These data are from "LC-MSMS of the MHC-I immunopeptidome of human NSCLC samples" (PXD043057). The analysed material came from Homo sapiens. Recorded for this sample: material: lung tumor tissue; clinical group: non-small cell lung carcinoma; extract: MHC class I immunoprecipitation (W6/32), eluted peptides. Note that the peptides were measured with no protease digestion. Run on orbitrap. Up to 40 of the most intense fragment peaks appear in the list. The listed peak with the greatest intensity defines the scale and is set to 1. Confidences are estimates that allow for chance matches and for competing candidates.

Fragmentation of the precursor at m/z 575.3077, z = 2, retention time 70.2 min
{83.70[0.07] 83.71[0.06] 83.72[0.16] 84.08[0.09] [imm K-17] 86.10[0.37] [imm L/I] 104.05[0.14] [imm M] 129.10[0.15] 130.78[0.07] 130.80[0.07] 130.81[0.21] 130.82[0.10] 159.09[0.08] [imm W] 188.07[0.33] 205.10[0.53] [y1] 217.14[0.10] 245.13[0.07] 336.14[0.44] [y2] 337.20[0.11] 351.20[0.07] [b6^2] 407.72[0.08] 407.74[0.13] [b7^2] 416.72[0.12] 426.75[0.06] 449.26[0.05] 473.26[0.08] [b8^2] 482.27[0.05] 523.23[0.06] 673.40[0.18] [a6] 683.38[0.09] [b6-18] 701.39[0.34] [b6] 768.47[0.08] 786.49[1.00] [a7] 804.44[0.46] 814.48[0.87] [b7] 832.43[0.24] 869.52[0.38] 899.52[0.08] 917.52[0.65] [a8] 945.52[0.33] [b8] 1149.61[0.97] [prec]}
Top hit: SRDKTIIMW
Chance of being right: 90%
Modifications: none | Precursor mass error: -0.3 ppm | Protein match: Small ribosomal subunit protein RACK1 (RACK1, P63244) | Position in protein: 35-43 | Precursor neutral mass: 1148.601 Da | Order not shown by the fragments: S1-I6